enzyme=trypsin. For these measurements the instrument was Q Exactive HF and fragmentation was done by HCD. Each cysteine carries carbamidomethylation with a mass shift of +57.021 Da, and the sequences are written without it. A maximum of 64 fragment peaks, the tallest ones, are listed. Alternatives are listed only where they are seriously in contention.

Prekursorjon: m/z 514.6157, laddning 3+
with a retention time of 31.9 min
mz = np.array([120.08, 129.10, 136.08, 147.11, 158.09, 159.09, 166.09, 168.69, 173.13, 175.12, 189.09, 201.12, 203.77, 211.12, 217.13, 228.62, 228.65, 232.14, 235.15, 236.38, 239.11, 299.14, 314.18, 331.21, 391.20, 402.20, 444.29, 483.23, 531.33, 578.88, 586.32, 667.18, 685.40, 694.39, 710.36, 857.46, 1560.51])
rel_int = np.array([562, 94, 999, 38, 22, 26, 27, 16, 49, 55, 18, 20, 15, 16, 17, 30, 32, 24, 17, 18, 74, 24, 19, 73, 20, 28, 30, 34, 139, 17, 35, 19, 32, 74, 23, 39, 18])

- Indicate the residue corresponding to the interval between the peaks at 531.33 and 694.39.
  Between the peaks lies a gap of 163.06, matching tyrosine (Y), for which the residue mass is 163.06.

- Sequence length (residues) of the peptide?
  Number of residues: 14.

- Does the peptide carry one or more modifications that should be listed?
  Negative.

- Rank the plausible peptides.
  SKADIAVYYSLVGR
Posterior probability: 99%

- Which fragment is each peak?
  [(136.08, "imm(Y)"), (531.33, "y(5)"), (694.39, "y(6)"), (331.21, "y(3)"), (175.12, "y(1)"), (173.13, "int(SL-CO)"), (857.46, "y(7)"), (586.32, "b(6)"), (685.40, "b(7)"), (444.29, "y(4)"), (402.20, "b(4)"), (232.14, "y(2)"), (158.09, "y(1)-NH3"), (201.12, "int(SL)")]

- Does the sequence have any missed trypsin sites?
  1: after K2.

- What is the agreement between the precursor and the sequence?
  m/z calculated: 514.6156. Resulting error: +0.2 ppm.